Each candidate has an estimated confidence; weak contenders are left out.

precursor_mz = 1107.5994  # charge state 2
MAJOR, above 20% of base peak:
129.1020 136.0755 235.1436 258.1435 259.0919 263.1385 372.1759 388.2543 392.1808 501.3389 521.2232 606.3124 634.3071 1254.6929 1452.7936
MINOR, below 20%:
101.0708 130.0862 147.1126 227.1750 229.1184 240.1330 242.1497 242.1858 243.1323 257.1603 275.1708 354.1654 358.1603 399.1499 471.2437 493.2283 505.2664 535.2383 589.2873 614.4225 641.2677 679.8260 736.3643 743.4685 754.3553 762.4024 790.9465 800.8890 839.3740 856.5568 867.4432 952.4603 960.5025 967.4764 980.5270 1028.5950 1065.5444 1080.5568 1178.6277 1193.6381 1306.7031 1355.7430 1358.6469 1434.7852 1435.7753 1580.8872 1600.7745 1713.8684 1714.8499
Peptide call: YVEELKPTPEGDLEILLQK
How sure: 99%
Chemical formula: C101H164N22O33; Calculated monoisotopic mass: 2213.1831 Da; Precursor mass error: +0.5 ppm; Share of listed intensity explained: 85%; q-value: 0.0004; From protein: Beta-lactoglobulin (LGB, P02754); Location: 58-76; Observed mass: 2213.184 Da; Stretches of unproven order: Y1-V2, P9-E10, G11-D12
What each peak is:
m/z 101.07: imm. Q
m/z 129.10: y(1)-H2O
m/z 130.09: y(1)-NH3
m/z 136.08: imm. Y
m/z 147.11: y(1)
m/z 227.18: int(IL)
m/z 229.12: int(VE)
m/z 235.14: a(2)
m/z 242.15: int(LQ)
m/z 242.19: int(LK)
m/z 243.13: int(EL)
m/z 257.16: y(2)-H2O
m/z 258.14: y(2)-NH3
m/z 259.09: int(EE)
m/z 263.14: b(2)
m/z 275.17: y(2)
m/z 354.17: int(EEL-H2O)
m/z 358.16: int(VEE)
m/z 372.18: int(EEL)
m/z 388.25: y(3)
m/z 392.18: b(3)
m/z 399.15: int(PEGD)
m/z 471.24: int(VEEL)
m/z 493.23: a(4)
m/z 501.34: y(4)
m/z 521.22: b(4)
m/z 606.31: a(5)
m/z 614.42: y(5)
m/z 634.31: b(5)
m/z 679.83: b(12) 2+
m/z 736.36: b(13) 2+
m/z 743.47: y(6)
m/z 762.40: b(6)
m/z 790.95: y(14) 2+
m/z 800.89: b(14) 2+
m/z 856.56: y(7)
m/z 960.50: b(8)
m/z 1028.60: y(9)
m/z 1254.69: y(11)
m/z 1355.74: y(12)
m/z 1358.65: b(12)
m/z 1434.79: y(13)-H2O
m/z 1435.78: y(13)-NH3
m/z 1452.79: y(13)
m/z 1580.89: y(14)
m/z 1600.77: b(14)
m/z 1713.87: b(15)

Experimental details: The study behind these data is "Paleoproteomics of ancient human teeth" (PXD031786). Species sampled: Homo sapiens. Proteins briefly migrated on SDS-PAGE, excised as a single band, cysteines alkylated, trypsin digested; label-free shotgun LC-MS/MS on an Orbitrap Exploris 480. Proteins were subjected to digestion with trypsin. Acquisition instrument: Orbitrap Exploris 480.